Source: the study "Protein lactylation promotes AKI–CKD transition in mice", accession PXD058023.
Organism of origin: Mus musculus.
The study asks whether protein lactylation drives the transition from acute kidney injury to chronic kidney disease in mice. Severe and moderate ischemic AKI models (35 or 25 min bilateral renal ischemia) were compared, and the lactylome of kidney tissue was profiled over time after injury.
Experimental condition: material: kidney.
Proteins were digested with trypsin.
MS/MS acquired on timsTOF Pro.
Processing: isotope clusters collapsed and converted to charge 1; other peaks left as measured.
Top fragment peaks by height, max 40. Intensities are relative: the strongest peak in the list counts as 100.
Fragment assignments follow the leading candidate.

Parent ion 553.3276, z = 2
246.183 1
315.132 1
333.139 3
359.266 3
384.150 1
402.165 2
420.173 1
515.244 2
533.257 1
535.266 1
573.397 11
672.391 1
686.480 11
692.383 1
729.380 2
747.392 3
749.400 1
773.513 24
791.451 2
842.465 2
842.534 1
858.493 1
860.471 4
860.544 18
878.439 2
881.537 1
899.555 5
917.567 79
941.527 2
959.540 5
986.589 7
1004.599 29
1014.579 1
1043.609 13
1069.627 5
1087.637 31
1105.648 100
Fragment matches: 246.18 y2, 315.13 b4-H2O, 333.14 b4, 359.27 y3, 402.17 b5-H2O, 420.17 b5, 515.24 b6-H2O, 533.26 b6, 573.40 y4, 686.48 y5, 729.38 b7-H2O, 747.39 b7, 773.51 y6, 842.47 b8-H2O, 842.53 y7-H2O, 860.47 b8, 860.54 y7, 899.56 y8-H2O, 917.57 y8, 941.53 b9-H2O, 959.54 b9, 986.59 y9-H2O, 1004.60 y9, 1105.65 precursor
Best candidate: TSGSSIK[+86.0368]IVK, fairly confident
Elemental formula: C48H88N12O17
Calculated monoisotopic mass: 1104.6390 Da
Precursor error: +1.5 ppm
Matched intensity: 84%
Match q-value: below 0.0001
Protein's organism: Mus musculus
Precursor neutral mass: 1104.641 Da